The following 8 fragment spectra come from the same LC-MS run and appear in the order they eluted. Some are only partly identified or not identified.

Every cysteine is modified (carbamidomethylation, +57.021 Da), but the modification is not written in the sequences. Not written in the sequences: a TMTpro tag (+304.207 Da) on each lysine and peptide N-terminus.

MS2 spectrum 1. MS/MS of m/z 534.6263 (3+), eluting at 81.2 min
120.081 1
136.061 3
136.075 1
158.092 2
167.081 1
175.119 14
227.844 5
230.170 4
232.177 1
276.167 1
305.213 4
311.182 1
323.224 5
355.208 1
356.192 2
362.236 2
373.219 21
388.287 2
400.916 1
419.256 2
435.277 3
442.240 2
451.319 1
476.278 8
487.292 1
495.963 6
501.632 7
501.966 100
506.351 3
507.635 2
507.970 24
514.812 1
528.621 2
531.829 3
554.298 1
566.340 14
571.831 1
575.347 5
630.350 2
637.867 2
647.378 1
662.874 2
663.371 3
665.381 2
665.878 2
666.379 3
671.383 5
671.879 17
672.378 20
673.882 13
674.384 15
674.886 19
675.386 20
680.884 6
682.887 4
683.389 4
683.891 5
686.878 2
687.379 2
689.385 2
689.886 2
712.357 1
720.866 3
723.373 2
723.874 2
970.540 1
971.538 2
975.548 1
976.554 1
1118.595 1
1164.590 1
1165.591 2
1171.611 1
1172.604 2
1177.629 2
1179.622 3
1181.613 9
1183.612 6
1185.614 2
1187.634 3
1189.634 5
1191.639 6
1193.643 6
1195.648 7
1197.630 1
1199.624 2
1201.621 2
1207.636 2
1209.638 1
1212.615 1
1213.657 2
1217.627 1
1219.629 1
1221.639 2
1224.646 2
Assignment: GGGPGKS[Phospho]PTR
Match probability: 99%
Modified residues: phosphorylation on S7 | Monoisotopic mass: 1600.8584 Da | Precursor mass error: -0.8 ppm
What each peak is:
158.092  y1-NH3
175.119  y1
276.167  y2
305.213  tag ion
355.208  y3-H2O
356.192  y3-NH3
362.236  b1
373.219  y3
419.256  b2
442.240  y4-H3PO4
476.278  b3
501.966  precursor-H3PO4^3
514.812  y7-H3PO4^2
528.621  precursor-H2O^3
531.829  b6^2
566.340  b7-H3PO4^2
571.831  y9-H3PO4^2
630.350  b5
1183.612  y8
1212.615  b7-NH3

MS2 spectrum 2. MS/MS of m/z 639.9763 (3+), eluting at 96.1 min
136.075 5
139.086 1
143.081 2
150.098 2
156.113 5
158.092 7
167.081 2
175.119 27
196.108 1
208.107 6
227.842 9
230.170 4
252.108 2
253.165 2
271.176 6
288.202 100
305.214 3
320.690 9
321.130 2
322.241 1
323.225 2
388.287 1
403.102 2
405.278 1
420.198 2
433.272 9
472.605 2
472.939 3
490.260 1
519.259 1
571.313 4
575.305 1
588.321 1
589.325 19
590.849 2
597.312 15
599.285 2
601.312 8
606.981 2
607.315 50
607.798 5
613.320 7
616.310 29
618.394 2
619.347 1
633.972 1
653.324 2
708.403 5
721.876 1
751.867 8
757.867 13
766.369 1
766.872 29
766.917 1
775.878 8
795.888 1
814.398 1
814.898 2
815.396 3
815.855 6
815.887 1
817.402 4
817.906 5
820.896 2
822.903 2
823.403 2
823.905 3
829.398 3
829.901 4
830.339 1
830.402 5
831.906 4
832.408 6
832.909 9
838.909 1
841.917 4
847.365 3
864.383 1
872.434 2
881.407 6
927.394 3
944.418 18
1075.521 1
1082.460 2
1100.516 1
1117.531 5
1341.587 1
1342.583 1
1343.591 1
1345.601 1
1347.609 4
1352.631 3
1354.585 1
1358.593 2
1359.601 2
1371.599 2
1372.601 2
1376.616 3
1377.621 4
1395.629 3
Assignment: QSS[Phospho]PPRNNYSDLR
Match probability: 80%
Other candidates: QS[Phospho]SPPRNNYSDLR - 15%
What each peak is, assuming the first:
136.075  imm Y
158.092  y1-NH3
175.119  y1
271.176  y2-NH3
288.202  y2
305.214  tag ion
405.278  a1
433.272  b1
490.260  y4
519.259  b6^2
589.325  b3-H3PO4
607.315  precursor-H3PO4^3
607.798  y10-NH3^2
616.310  y10^2
633.972  precursor-H2O^3
653.324  y5
766.872  b11-H3PO4^2
815.855  b11^2
864.383  b5-NH3
881.407  b5
1117.531  y9-NH3

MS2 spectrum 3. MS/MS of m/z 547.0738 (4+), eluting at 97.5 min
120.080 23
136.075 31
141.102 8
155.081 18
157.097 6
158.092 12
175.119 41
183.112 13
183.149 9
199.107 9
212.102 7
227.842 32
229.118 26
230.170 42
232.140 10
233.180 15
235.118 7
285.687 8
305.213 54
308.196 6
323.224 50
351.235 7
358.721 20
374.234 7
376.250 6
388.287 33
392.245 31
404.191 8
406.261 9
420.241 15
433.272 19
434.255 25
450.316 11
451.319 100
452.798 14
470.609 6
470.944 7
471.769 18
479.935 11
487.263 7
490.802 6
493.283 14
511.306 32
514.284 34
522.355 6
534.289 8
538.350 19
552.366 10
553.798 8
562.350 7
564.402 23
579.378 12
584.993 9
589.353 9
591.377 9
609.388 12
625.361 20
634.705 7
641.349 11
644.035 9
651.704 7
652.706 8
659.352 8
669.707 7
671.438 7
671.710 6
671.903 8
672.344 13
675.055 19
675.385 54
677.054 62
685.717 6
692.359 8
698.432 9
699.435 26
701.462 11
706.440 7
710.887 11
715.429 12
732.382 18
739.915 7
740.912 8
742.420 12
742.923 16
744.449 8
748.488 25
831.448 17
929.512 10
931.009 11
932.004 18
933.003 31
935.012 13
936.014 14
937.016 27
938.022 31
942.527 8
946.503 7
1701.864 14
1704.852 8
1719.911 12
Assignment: DKQDADRPLSK
Match probability: 99%
Modified residues: only the fixed ones | Monoisotopic mass: 2184.2684 Da | Precursor mass error: -1.1 ppm
What each peak is:
305.213  tag ion
392.245  a1
420.241  b1
451.319  y1
452.798  y5^2
479.935  b7^3
490.802  b3^2
538.350  y2
589.353  y10^3
641.349  b6^2
710.887  b7-NH3^2
748.488  y4

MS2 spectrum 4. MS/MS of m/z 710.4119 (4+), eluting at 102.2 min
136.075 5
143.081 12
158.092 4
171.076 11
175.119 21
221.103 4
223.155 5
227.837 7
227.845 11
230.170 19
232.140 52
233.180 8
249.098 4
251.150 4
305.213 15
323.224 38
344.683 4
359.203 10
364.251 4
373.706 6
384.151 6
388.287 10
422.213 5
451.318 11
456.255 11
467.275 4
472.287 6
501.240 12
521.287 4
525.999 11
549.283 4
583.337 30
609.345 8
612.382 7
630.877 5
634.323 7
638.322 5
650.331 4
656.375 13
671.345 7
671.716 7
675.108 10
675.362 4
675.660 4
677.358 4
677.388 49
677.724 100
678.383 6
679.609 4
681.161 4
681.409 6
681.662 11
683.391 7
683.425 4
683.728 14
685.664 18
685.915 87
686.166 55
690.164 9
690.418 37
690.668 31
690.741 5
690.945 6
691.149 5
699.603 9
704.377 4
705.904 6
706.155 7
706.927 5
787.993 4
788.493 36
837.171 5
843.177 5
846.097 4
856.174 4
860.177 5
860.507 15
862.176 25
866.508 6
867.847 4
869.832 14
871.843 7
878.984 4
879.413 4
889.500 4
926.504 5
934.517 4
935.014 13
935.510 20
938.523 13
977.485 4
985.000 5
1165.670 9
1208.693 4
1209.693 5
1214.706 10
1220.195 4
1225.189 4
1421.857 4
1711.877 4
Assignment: SEEKT[Phospho]PIKKPGDGR
Match probability: 99%
Modified residues: phosphorylation on T5 | Monoisotopic mass: 2837.6158 Da | Precursor mass error: +0.9 ppm
What each peak is:
158.092  y1-NH3
175.119  y1
232.140  y2
305.213  tag ion
364.251  a1
467.275  y6^2
501.240  y5
521.287  b2
525.999  y9^3
583.337  b5-H3PO4^2
650.331  b3
683.425  y7^2
685.915  precursor-H3PO4^4
686.166  precursor-H3PO4^4 M+1
705.904  precursor-H2O^4
706.155  precursor-NH3^4
788.493  y9^2
869.832  b12^3
1165.670  b5-H3PO4

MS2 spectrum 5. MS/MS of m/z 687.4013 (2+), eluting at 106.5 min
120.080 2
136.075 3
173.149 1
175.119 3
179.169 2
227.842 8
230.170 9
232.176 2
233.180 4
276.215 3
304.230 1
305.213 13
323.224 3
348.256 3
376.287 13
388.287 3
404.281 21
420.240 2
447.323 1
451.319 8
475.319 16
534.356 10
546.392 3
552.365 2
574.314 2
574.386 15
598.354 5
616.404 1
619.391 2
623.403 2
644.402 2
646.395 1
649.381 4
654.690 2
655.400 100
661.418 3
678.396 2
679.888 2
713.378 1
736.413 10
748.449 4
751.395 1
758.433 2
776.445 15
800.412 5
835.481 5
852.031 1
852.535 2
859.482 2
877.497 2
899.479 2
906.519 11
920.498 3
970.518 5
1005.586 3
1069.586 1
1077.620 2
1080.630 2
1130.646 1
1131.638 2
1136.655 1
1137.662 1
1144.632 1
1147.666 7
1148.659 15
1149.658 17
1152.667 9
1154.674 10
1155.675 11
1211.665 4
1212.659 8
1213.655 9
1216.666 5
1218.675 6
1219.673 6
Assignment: VAVSDM[Oxidation]K
Match probability: 99%
Modified residues: oxidation on M6 | Monoisotopic mass: 1372.7881 Da | Precursor mass error: -0.1 ppm
What each peak is:
305.213  tag ion
376.287  a1
404.281  b1
447.323  a2
451.319  y1
475.319  b2
534.356  y2-CH4SO
546.392  a3
574.386  b3
598.354  y2
649.381  y3-CH4SO
655.400  precursor-CH4SO^2
661.418  b4
678.396  precursor-H2O^2
713.378  y3
736.413  y4-CH4SO
748.449  a5
758.433  b5-H2O
776.445  b5
800.412  y4
835.481  y5-CH4SO
859.482  b6-CH4SO
899.479  y5
906.519  y6-CH4SO
970.518  y6

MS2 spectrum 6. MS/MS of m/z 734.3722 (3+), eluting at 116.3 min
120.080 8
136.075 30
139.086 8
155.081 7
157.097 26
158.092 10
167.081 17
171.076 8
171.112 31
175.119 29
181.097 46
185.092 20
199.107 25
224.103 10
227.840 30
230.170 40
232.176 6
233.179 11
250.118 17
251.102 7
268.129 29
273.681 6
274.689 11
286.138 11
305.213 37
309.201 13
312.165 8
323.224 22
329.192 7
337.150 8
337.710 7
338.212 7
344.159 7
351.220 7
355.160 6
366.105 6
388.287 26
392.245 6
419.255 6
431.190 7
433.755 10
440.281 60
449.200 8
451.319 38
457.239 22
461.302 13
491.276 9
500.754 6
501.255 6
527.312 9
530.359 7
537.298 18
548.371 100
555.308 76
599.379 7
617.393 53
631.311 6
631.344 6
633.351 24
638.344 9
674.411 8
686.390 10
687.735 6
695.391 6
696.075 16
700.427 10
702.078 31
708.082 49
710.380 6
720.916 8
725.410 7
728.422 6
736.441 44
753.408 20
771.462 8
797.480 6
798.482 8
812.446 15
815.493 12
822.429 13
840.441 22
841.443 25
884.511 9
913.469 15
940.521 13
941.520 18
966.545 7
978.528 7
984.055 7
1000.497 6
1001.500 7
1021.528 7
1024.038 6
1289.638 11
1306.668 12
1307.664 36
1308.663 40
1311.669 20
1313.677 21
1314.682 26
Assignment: YSPTSPTYSPTS[Phospho]PK
Match probability: 98%
Modified residues: phosphorylation on S12 | Monoisotopic mass: 2200.0950 Da | Precursor mass error: -0.1 ppm
What each peak is:
136.075  imm Y
268.129  internal SPT-H2O
274.689  y2^2
286.138  internal SPT
305.213  tag ion
309.201  y3-H3PO4^2
366.105  internal PTS[Phospho]
440.281  a1
449.200  internal SPTY
451.319  y1
457.239  y5^2
500.754  y6^2
501.255  y6^2 M+1
527.312  a2
530.359  y2-H2O
537.298  b2-H2O
548.371  y2
555.308  b2
617.393  y3-H3PO4
725.410  a4
753.408  b4
812.446  a5
815.493  y5-H3PO4
822.429  b5-H2O
840.441  b5
913.469  y5
1000.497  y6
1001.500  y6 M+1

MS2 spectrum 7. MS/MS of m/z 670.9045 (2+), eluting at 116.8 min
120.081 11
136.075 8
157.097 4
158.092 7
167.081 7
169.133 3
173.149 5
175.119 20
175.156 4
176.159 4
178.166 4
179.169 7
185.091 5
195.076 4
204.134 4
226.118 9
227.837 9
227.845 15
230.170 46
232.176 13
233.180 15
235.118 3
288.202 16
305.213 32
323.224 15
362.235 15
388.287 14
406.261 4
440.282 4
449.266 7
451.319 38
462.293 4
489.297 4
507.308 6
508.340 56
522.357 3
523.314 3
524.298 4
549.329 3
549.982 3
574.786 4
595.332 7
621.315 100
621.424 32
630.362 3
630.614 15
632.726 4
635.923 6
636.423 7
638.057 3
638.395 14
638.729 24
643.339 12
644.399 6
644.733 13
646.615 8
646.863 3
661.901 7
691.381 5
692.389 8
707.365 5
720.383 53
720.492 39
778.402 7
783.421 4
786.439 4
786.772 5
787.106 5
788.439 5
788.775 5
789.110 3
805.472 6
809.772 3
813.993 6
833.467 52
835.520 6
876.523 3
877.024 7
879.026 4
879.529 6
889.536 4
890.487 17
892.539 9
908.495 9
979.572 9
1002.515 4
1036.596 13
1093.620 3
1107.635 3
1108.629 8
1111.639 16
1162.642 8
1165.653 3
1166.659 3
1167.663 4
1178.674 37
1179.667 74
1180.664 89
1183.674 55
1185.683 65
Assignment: GSGDVLGK
Match probability: 99%
Modified residues: only the fixed ones | Monoisotopic mass: 1339.7957 Da | Precursor mass error: -0.9 ppm
What each peak is:
305.213  tag ion
362.235  b1
449.266  b2
451.319  y1
508.340  y2
621.315  b4
621.424  y3
661.901  precursor-H2O^2
692.389  a5
720.383  b5
720.492  y4
805.472  a6
833.467  b6
835.520  y5
890.487  b7
892.539  y6
979.572  y7

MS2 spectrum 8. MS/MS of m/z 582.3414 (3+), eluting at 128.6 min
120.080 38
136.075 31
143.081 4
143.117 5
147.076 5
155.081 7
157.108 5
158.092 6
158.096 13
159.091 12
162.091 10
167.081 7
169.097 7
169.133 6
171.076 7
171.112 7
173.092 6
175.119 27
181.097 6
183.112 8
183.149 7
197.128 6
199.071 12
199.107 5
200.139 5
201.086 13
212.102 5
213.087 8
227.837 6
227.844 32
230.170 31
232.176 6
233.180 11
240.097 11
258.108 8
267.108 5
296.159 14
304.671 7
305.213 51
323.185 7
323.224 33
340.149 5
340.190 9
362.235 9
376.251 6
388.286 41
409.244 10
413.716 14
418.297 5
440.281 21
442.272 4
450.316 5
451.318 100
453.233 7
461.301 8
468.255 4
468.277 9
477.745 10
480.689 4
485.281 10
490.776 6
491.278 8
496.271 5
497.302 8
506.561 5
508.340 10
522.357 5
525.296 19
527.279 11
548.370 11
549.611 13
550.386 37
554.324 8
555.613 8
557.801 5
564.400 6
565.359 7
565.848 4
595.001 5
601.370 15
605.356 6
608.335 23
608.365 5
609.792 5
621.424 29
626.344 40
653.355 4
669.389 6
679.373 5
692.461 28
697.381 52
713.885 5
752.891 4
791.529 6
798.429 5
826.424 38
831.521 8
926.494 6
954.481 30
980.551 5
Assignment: GYTAEQVAAVK
Match probability: 99%
Modified residues: only the fixed ones | Monoisotopic mass: 1744.0016 Da | Precursor mass error: +0.4 ppm
What each peak is:
136.075  imm Y
305.213  tag ion
362.235  b1
451.318  y1
497.302  a2
525.296  b2
550.386  y2
608.335  b3-H2O
621.424  y3
626.344  b3
669.389  a4
679.373  b4-H2O
692.461  y4
697.381  b4
791.529  y5
798.429  a5
826.424  b5
954.481  b6

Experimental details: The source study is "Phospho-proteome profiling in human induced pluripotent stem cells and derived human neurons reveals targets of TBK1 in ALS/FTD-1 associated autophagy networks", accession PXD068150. Source species: Homo sapiens. Sample details: method: TMTpro 18-plex, Orbitrap HCD MS2. Digestion protease: trypsin. Frag. method: HCD.